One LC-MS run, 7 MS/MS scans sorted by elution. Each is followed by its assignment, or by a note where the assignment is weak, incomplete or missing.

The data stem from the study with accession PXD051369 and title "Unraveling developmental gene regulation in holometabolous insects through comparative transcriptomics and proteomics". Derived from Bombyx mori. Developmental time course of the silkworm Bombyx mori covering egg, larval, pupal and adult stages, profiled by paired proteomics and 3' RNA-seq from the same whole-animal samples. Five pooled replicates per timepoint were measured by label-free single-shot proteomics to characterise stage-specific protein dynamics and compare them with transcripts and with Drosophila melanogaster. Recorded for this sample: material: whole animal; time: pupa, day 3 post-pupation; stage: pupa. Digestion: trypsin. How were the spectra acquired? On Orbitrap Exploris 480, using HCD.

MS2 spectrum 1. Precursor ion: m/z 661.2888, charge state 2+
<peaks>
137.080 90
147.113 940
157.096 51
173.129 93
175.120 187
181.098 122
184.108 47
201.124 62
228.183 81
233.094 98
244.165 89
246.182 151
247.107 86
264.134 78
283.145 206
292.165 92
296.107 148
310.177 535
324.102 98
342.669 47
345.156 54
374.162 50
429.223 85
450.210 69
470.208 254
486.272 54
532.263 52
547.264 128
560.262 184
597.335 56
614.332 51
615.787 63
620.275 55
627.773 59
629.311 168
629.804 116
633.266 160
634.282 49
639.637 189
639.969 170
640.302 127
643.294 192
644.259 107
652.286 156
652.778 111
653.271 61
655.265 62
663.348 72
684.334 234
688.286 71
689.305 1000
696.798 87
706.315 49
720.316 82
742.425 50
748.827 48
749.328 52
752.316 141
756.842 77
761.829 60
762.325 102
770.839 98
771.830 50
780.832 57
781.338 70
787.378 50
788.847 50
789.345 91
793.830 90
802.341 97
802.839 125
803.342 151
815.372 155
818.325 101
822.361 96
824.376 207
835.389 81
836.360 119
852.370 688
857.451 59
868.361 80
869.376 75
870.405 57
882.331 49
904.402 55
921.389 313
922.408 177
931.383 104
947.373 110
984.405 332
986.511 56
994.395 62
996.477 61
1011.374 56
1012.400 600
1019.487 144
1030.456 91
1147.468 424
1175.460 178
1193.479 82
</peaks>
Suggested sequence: [Carbamidomethyl]-RNTMEYC[Carbamidomethyl]YK [tentative, 50%]
Assignments:
y1: 147.113
y2: 310.177
y3: 470.208
y4: 633.266
y7: 994.395
b3: 429.223
b4: 560.262
b5: 689.305
b5^2+: 345.156
b6: 852.370
b7: 1012.400
b8: 1175.460
y2-H2O: 292.165
a4: 532.263
a6: 824.376
a7: 984.405
a8: 1147.468
precursor-H2O^2+: 652.286
precursor-NH3^2+: 652.778

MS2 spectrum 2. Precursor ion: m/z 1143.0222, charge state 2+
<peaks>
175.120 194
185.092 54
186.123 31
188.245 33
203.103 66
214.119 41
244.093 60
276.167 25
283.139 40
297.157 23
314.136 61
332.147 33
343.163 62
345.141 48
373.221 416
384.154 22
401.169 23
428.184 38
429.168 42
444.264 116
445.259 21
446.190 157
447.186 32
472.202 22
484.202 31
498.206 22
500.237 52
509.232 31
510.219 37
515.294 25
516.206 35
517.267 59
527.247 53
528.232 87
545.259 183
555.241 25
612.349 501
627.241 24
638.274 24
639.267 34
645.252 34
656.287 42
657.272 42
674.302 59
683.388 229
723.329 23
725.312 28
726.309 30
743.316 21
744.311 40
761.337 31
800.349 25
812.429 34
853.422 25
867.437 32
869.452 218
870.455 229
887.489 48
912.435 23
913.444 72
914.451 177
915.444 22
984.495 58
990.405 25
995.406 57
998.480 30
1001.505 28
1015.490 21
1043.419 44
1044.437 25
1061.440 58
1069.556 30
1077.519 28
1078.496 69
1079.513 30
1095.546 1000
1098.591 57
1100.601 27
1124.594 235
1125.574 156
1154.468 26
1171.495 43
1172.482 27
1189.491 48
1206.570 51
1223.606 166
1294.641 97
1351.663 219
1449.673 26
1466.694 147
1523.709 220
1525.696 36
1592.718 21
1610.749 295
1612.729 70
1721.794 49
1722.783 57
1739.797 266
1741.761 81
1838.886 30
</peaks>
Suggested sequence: TTENVESGN[Deamidated]GAQPEGEAPAAPTR at M+1 [good, 90%]
Stretches of unproven order: P13-E14
Assignments:
y1: 175.120
y2: 276.167
y3: 373.221
y5: 515.294
y6: 612.349
y7: 683.388
y8: 812.429
y9: 869.452
y11: 1095.546
y12: 1223.606
y13: 1294.641
y14: 1351.663
y15: 1466.694
y16: 1523.709
y17: 1610.749
y18: 1739.797
b2: 203.103
b3: 332.147
b4: 446.190
b5: 545.259
b6: 674.302
b7: 761.337
b10: 990.405
b11: 1061.440
b12: 1189.491
y12-NH3: 1206.570
y15-NH3: 1449.673
y18-H2O: 1721.794
b2-H2O: 185.092
b3-H2O: 314.136
b4-H2O: 428.184
b4-NH3: 429.168
b5-H2O: 527.247
b5-NH3: 528.232
b6-H2O: 656.287
b6-NH3: 657.272
b7-H2O: 743.316
b7-NH3: 744.311
b8-H2O: 800.349
b12-H2O: 1171.495
b12-NH3: 1172.482
a5: 517.267
int. NV-CO: 186.123
int. NV: 214.119
int. EN: 244.093
int. AQP: 297.157
int. ENV: 343.163
int. TEN: 345.141
int. ENVE: 472.202
y9 M+1: 870.455

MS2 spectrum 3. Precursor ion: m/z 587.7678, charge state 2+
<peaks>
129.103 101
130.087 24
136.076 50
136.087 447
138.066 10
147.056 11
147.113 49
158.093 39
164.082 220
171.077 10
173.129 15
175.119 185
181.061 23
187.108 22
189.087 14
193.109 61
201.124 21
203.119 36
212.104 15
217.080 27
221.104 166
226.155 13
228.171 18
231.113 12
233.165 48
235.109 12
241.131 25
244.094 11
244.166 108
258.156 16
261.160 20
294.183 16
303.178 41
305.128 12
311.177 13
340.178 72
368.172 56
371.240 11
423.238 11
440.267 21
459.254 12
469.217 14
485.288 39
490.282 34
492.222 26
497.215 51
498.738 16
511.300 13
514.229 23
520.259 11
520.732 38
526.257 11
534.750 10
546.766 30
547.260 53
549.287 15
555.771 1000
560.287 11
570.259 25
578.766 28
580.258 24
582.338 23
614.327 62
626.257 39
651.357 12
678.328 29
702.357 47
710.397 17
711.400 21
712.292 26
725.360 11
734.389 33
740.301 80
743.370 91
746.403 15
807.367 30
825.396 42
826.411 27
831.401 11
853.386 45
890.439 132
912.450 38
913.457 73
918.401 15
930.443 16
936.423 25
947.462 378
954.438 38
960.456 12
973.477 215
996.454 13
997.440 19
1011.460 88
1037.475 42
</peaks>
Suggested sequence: [Delta:H(2)C(2)]-HGFEENLM[Oxidation]R [fair, 75%]
Assignments:
y1: 175.119
y4: 549.287
y5: 678.328
y6: 807.367
y7: 954.438
y8: 1011.460
b1: 164.082
b2: 221.104
b3: 368.172
b4: 497.215
b5: 626.257
b6: 740.301
b7: 853.386
y1-NH3: 158.093
y2-CH4SO: 258.156
y2-NH3: 305.128
y3-CH4SO: 371.240
y4-CH4SO: 485.288
y5-CH4SO: 614.327
y6-CH4SO: 743.370
y7-CH4SO: 890.439
y7-H2O: 936.423
y8-CH4SO: 947.462
a1: 136.087
a2: 193.109
a3: 340.178
a4: 469.217
a7: 825.396
precursor-CH4SO^2+: 555.771
precursor-H2O^2+: 578.766

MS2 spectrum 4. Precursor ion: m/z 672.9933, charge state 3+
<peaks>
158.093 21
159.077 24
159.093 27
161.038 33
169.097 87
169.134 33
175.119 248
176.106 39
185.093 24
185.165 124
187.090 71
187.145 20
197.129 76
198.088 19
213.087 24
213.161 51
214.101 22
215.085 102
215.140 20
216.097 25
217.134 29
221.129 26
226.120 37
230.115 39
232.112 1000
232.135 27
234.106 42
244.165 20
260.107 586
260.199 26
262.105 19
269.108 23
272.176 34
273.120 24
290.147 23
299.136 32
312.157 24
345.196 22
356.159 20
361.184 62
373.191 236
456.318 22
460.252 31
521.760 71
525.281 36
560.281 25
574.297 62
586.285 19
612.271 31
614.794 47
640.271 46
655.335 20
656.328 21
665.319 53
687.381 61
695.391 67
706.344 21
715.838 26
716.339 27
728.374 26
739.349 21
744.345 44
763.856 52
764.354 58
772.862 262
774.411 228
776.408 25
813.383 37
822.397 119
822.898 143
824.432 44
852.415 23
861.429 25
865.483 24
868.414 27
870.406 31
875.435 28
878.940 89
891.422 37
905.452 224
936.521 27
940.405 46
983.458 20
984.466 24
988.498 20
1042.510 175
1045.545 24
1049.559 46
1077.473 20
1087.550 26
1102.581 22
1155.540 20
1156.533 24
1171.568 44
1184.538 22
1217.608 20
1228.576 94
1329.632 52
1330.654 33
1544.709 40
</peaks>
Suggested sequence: C[Carbamidomethyl]VLVGGTTGEHMSLNVADR at M+1 [firm, 99%]
Stretches of unproven order: C1-V2
Assignments:
y1: 175.119
y2: 290.147
y3: 361.184
y4: 460.252
y5: 574.297
y6: 687.381
y7: 774.411
y8: 905.452
y9: 1042.510
y9^2+: 521.760
y10: 1171.568
y10^2+: 586.285
y11: 1228.576
y11^2+: 614.794
y12: 1329.632
y12^2+: 665.319
y13^2+: 715.838
y14^2+: 744.345
y15: 1544.709
y15^2+: 772.862
y16^2+: 822.397
y17^2+: 878.940
b2: 260.107
b3: 373.191
y1-NH3: 158.093
y2-NH3: 273.120
y15-H2O^2+: 763.856
y15-NH3^2+: 764.354
y16-H2O^2+: 813.383
a2: 232.112
a3: 345.196
int. GT: 159.077
int. VL-CO: 185.165
int. GGT-H2O: 198.088
int. VL: 213.161
int. GGT: 216.097
int. HM: 269.108
y13^2+ M+1: 716.339
y16^2+ M+1: 822.898

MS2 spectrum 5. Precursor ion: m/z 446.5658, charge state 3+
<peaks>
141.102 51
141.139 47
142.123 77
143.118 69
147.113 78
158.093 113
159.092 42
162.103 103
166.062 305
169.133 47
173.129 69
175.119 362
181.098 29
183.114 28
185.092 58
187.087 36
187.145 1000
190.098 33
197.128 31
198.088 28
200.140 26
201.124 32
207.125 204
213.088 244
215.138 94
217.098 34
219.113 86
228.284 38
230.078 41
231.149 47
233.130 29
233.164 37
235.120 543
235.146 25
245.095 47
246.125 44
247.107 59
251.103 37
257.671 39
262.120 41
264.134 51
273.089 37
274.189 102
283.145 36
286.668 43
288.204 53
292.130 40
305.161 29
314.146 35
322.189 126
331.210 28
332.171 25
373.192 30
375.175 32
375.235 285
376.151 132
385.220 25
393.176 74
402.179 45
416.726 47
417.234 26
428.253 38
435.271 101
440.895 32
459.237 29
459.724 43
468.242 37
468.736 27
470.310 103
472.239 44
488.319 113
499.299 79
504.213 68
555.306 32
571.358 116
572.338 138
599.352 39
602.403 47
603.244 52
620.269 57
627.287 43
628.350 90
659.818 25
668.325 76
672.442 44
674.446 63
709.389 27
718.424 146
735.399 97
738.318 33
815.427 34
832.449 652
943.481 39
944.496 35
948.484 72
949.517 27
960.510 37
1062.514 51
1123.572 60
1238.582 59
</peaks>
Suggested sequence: KFNDDFT[Dehydrated]LTVR [good, 85%]
Error: -1.5 ppm
Stretches of unproven order: K1-F2
Assignments:
y1: 175.119
y2: 274.189
y3: 375.235
y4: 488.319
y5: 571.358
y6: 718.424
y7^2+: 417.234
y8: 948.484
y9: 1062.514
b5: 620.269
y1-NH3: 158.093
y4-H2O: 470.310
b3-NH3: 373.192
b5-NH3: 603.244
precursor-NH3^3+: 440.895

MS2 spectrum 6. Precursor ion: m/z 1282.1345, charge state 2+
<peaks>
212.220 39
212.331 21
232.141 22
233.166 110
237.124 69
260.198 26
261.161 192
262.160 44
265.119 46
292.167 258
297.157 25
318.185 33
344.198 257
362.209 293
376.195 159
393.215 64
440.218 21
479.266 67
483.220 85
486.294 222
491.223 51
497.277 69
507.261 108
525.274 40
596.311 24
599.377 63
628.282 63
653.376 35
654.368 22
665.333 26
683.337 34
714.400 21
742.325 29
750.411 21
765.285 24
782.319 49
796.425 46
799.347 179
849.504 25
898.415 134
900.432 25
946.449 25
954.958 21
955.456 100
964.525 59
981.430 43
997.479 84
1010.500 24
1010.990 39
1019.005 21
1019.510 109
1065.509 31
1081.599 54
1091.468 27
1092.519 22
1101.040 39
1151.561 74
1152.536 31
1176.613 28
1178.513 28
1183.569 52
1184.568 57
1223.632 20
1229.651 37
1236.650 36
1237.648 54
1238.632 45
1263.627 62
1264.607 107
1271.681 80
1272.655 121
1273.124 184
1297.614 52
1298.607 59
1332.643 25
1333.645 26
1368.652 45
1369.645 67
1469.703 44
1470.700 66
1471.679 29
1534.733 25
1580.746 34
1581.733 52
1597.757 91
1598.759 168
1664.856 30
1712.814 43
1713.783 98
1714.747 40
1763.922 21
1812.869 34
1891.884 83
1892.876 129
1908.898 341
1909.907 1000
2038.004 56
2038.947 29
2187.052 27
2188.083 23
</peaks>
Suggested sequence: FLTYKPVDQ[Deamidated]TANWVVGNHDNSR at M+1 [fair, 75%]; FLTYKPVDQTAN[Deamidated]WVVGNHDNSR at M+1 [speculative, 10%]; FLTYKPVDQTANWVVGNHDNSR at M+2 [speculative, 5%]
Assignments for the leading candidate:
y3: 376.195
y4: 491.223
y5: 628.282
y6: 742.325
y7: 799.347
y8: 898.415
y9: 997.479
y10: 1183.569
y11: 1297.614
y12: 1368.652
y13: 1469.703
y14: 1598.759
y15: 1713.783
y16: 1812.869
y17: 1909.907
y17^2+: 955.456
y18: 2038.004
y18^2+: 1019.510
y19^2+: 1101.040
y20^2+: 1151.561
b2: 261.161
b3: 362.209
b4: 525.274
b5: 653.376
b6: 750.411
b7: 849.504
b8: 964.525
b14: 1664.856
b15: 1763.922
b19: 2187.052
y7-NH3: 782.319
y14-H2O: 1580.746
y14-NH3: 1581.733
y17-H2O: 1891.884
y17-NH3: 1892.876
y17-H2O^2+: 946.449
y18-H2O^2+: 1010.500
y18-NH3^2+: 1010.990
y19-NH3^2+: 1092.519
b3-H2O: 344.198
b4-H2O: 507.261
b10-H2O: 1176.613
a2: 233.166
a4: 497.277
precursor-NH3^2+: 1273.124
int. TY-CO: 237.124
int. TY: 265.119
int. YK: 292.167
int. TYK: 393.215
y10 M+1: 1184.568
y11 M+1: 1298.607
y12 M+1: 1369.645
y13 M+1: 1470.700

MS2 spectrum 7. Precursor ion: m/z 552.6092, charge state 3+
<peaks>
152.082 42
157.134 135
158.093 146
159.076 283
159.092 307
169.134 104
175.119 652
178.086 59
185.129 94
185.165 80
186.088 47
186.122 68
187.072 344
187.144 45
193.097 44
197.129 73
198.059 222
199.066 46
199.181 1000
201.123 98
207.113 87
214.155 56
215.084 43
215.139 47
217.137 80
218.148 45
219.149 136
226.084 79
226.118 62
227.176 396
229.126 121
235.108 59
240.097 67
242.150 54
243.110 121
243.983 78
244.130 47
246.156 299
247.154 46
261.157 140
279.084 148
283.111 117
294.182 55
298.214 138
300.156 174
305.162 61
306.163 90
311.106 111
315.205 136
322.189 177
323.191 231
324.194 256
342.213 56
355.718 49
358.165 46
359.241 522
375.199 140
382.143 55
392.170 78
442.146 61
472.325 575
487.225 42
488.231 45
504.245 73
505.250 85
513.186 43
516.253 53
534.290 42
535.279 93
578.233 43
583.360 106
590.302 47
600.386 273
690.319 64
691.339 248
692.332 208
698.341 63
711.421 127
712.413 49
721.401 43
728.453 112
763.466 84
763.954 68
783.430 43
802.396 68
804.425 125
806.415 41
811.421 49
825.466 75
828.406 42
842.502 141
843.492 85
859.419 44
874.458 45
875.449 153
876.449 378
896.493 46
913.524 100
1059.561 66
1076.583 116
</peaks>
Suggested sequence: GEIMM[Oxidation]YANQQLLAR at M+2 [fair, 65%]; GEIM[Oxidation]MYANQQLLAR at M+2 [speculative, 30%]
Assignments for the leading candidate:
y1: 175.119
y2: 246.156
y3: 359.241
y4: 472.325
y5: 600.386
y8: 913.524
y9: 1076.583
b2: 187.072
b3: 300.156
b5: 578.233
y1-NH3: 158.093
y3-NH3: 342.213
y5-NH3: 583.360
y6-NH3: 711.421
y7-NH3: 825.466
y8-NH3: 896.493
y9-NH3: 1059.561
a2: 159.076
int. LLA: 298.214
int. M[Oxidation]YA: 382.143
int. IMM[Oxidation]: 392.170
int. MM[Oxidation]Y: 442.146
int. MM[Oxidation]YA: 513.186